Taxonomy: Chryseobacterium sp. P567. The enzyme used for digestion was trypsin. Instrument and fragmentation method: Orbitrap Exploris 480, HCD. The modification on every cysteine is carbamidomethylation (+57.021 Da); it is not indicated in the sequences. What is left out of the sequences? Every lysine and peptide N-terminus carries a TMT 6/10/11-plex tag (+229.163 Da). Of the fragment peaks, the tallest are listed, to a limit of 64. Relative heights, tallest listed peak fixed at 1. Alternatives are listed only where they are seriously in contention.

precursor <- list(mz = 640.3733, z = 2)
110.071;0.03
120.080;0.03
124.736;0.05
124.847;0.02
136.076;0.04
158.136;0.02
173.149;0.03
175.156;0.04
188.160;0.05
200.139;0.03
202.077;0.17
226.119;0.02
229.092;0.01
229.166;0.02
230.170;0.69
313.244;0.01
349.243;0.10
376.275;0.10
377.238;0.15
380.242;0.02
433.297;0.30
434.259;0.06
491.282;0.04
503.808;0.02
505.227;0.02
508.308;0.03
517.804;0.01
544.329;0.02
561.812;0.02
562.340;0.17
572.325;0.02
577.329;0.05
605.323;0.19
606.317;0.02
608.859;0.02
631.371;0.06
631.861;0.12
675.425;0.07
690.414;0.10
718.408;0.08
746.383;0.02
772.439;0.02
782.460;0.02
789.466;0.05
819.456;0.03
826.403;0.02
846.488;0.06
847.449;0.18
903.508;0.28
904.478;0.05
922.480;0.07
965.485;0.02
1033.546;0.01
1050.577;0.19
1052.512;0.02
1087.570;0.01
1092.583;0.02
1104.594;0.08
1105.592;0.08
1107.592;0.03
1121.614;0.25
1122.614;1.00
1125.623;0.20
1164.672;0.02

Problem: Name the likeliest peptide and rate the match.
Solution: FGGNIEGK
Estimated probability: 99%
Could also be: none

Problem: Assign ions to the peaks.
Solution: 230.170 = whole tag, 433.297 = y2, 903.508 = y7, 605.323 = b4, 847.449 = b6, 562.340 = y3, 377.238 = b1, 631.861 = precursor-NH3^2, 349.243 = a1, 376.275 = y1, 690.414 = a5, 718.408 = b5, 675.425 = y4, 846.488 = y6, 631.371 = precursor-H2O^2, 434.259 = b2, 904.478 = b7, 789.466 = y5, 577.329 = a4, 491.282 = b3, 819.456 = a6, 120.080 = immonium F, 772.439 = y5-NH3, 544.329 = y3-H2O, 229.092 = int(GGN)

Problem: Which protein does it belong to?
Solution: UDP-glucose 6-dehydrogenase (CRDW_29240, A0ABM8KA82, Chryseobacterium gambrini), residues 305 to 312; the same sequence is also encoded elsewhere (other genes: 2).

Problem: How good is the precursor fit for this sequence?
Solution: The error is -1.4 ppm relative to the theoretical m/z of 640.3742.